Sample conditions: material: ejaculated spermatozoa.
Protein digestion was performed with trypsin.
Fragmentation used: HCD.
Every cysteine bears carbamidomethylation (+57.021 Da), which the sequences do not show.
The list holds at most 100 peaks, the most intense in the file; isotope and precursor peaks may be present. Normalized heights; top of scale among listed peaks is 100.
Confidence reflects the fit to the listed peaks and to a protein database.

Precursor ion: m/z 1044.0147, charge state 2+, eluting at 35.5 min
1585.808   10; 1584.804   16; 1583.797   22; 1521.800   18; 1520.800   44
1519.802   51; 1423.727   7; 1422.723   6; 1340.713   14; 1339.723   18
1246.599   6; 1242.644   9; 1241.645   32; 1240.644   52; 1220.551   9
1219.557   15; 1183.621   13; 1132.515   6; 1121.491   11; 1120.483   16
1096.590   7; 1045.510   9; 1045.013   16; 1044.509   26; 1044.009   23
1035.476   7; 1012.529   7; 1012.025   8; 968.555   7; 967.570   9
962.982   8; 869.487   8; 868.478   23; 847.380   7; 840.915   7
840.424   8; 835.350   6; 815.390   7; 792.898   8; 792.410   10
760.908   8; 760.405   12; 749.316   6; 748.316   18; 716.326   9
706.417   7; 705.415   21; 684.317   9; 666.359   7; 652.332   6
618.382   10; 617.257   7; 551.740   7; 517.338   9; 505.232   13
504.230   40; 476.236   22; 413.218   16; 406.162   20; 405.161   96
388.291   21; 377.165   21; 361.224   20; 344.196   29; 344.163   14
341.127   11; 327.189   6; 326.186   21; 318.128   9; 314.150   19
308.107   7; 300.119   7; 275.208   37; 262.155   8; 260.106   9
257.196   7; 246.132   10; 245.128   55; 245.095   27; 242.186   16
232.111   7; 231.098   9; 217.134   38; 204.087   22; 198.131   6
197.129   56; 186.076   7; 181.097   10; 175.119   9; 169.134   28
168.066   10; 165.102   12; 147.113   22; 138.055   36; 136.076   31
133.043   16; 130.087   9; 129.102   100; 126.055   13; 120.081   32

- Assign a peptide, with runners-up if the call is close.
  VPFCPM[+15.9949]VGSEVYSTEIKK (prob. 99%)

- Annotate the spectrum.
  120.081: Imm-F | 129.102: y1-H2O | 130.087: y1-NH3 | 133.043: Imm-C(cam) | 136.076: Imm-Y | 147.113: y1 | 169.134: a2 | 197.129: b2 | 198.131: b2 13C | 257.196: y2-H2O | 275.208: y2 | 300.119: internal STE-H2O | 318.128: internal STE | 326.186: b3-H2O | 327.189: b3-H2O 13C | 344.163: internal PM[+15.9949]V | 344.196: b3 | 388.291: y3 | 405.161: internal PFC | 406.162: internal PFC 13C | 476.236: a4 | 504.230: b4 | 505.232: b4 13C | 517.338: y4 | 617.257: internal PM[+15.9949]VGSE | 618.382: y5 | 684.317: b6-CH4SO | 705.415: y6 | 706.417: y6 13C | 748.316: b6 | 749.316: b6 13C | 760.405: y14-CH4SO++ | 760.908: y14-CH4SO++ 13C | 792.410: y14++ | 847.380: b7 | 868.478: y7 | 869.487: y7 13C | 1044.009: precursor++ | 1044.509: precursor++ 13C | 1045.013: precursor++ 13C2 | 1045.510: precursor++ 13C3 | 1096.590: y9 | 1120.483: b10 | 1121.491: b10 13C | 1183.621: y10 | 1219.557: b11 | 1220.551: b11 13C | 1240.644: y11 | 1241.645: y11 13C | 1242.644: y11 13C2 | 1339.723: y12 | 1519.802: y14-CH4SO | 1520.800: y14-CH4SO 13C | 1521.800: y14-CH4SO 13C2 | 1583.797: y14 | 1584.804: y14 13C | 1585.808: y14 13C2

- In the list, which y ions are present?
  y1, y2, y3, y4, y5, y6, y7, y9, y10, y11, y12 and y14.

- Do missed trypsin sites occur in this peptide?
  The number of missed sites is 1: after K17.

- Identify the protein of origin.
  RuvB-like 1 (RUVBL1, Q9Y265), residues 91 to 108.